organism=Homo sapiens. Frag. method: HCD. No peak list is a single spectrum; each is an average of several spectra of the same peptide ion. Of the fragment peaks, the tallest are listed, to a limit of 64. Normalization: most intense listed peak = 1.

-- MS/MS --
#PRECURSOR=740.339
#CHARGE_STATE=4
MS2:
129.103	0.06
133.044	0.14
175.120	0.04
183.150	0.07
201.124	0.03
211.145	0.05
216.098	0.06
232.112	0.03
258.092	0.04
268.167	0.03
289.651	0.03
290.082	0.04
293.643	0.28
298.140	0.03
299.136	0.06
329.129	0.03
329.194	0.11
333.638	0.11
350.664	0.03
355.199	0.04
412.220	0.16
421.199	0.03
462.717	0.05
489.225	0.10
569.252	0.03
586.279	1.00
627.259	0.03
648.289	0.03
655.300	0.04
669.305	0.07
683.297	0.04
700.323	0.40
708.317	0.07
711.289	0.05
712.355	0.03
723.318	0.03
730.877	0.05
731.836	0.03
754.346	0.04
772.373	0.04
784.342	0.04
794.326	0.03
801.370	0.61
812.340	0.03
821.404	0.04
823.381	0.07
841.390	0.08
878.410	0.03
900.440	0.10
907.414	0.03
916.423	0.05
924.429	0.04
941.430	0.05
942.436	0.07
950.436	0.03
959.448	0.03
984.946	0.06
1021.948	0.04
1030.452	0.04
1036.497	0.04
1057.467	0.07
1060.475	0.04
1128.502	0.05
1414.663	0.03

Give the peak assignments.
175.120: y1, 329.194: y3, 489.225: y4, 586.279: y5, 293.643: y5^2+, 700.323: y6, 350.664: y6^2+, 801.370: y7, 900.440: y8, 1060.475: y9, 1414.663: y13, 916.423: y16^2+, 211.145: b2, 412.220: b4, 669.305: b6, 841.390: b8, 942.436: b9, 569.252: y5-17, 683.297: y6-17, 784.342: y7-17, 907.414: y16-18^2+, 723.318: b7-17, 823.381: b8-18, 924.429: b9-18, 941.430: b18-17^2+, 183.150: a2, 201.124: internal VT, 216.098: internal TN, 258.092: internal PC(cam), 268.167: internal PIG, 290.082: internal C(cam)E, 299.136: internal PSN, 329.129: internal PC(cam)A, 355.199: internal EKP, 627.259: internal PSNPC(cam)A, 133.044: imm(C(cam))

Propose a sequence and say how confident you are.
LPSNPC(cam)ATTNAC(cam)EKPIGSC(cam)VTNPC(cam)GPR
Conf.: 0.99